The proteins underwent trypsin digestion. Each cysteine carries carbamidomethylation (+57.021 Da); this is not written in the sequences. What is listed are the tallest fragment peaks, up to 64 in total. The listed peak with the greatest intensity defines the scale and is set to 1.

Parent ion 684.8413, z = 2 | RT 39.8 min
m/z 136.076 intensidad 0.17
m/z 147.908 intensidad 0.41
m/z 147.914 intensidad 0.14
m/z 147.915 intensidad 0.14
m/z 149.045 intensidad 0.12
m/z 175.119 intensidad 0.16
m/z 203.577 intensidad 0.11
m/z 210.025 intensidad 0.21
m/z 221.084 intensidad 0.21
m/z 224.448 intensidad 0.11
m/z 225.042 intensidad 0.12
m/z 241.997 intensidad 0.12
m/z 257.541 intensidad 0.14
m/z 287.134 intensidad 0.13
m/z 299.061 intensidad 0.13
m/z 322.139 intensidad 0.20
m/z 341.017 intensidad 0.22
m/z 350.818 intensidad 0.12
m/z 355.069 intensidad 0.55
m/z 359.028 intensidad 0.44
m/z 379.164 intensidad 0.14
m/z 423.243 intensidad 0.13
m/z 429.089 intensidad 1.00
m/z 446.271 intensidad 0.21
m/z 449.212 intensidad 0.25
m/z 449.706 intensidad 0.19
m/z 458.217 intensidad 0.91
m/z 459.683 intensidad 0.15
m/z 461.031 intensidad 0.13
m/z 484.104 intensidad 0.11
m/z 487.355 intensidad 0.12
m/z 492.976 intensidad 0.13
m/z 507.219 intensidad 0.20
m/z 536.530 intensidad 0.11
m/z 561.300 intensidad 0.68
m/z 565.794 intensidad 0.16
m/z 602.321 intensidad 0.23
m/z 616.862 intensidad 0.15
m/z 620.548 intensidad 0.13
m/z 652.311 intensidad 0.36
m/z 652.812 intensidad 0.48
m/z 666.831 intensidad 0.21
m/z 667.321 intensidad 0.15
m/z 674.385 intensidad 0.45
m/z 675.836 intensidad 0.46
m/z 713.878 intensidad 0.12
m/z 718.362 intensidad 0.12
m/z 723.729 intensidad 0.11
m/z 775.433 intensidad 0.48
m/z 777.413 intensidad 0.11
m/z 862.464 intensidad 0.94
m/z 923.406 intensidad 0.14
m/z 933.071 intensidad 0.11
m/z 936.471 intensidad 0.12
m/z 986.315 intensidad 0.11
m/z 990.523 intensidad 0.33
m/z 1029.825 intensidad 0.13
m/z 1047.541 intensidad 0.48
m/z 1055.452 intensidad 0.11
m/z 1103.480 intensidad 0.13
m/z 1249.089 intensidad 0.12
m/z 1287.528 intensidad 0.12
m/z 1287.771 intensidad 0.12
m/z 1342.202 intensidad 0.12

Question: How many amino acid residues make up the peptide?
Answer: 13 amino acid residues.

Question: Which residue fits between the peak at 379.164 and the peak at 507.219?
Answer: The peaks are 128.055 apart, matching glutamine (Q) with residue mass 128.059.

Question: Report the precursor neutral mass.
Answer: 1367.668 Da, from (m/z − 1.00728) × 2.

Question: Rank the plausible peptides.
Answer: {"YGTGQSTLDGITR": "99%"}

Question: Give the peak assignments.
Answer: 136.076 imm. Y, 175.119 y1, 287.134 int TGQ, 322.139 b3, 379.164 b4, 446.271 y4, 507.219 b5, 561.300 y5, 565.794 y11-H2O^2, 674.385 y6, 675.836 prec-H2O^2, 775.433 y7, 862.464 y8, 923.406 b9, 990.523 y9, 1047.541 y10

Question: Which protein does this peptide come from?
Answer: Adenosylhomocysteinase (ahcY, A0A916NUJ9), residues 187 to 199.